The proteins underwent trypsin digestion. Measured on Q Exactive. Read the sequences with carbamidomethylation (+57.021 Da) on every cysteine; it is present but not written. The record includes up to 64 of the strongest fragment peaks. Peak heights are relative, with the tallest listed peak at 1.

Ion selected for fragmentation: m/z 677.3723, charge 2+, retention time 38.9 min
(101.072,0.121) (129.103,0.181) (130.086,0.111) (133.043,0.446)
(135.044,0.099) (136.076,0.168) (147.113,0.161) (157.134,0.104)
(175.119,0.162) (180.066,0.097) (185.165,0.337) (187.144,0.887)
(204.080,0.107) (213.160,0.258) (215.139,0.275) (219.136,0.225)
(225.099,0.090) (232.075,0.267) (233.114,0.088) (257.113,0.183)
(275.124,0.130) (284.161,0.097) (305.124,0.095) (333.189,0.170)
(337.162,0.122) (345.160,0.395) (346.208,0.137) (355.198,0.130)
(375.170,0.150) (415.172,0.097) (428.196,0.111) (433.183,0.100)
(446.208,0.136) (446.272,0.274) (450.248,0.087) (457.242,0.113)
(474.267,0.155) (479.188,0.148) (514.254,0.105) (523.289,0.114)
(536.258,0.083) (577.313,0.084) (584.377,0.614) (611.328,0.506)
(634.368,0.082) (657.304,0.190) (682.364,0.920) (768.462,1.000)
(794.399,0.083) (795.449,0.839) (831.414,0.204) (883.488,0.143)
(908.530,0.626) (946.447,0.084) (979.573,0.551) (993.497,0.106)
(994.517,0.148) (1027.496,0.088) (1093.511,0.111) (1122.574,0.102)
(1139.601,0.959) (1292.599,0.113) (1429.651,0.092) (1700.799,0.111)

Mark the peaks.
* 147.113 = y1
* 346.208 = y4
* 474.267 = y5
* 611.328 = y6
* 682.364 = y7
* 795.449 = y8
* 908.530 = y9
* 979.573 = y10
* 1139.601 = y11
* 215.139 = b2
* 375.170 = b3
* 446.208 = b4
* 129.103 = y1-18
* 130.086 = y1-17
* 457.242 = y5-17
* 1122.574 = y11-17
* 428.196 = b4-18
* 187.144 = a2
* 204.080 = internal CA-28
* 232.075 = internal CA
* 337.162 = internal AHQ
* 345.160 = internal LCA
* 450.248 = internal IAHQ
* 101.072 = Q immonium
* 133.043 = C(cam) immonium

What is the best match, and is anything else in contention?
TLCALIAHQAGAK 99%

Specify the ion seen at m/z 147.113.
The ion observed at m/z 147.113 is y1. It represents the last residue (K), charge 1+.

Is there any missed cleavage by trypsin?
No.

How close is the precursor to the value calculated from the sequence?
The mass error is +4.9 ppm, as the calculated m/z is 677.3690.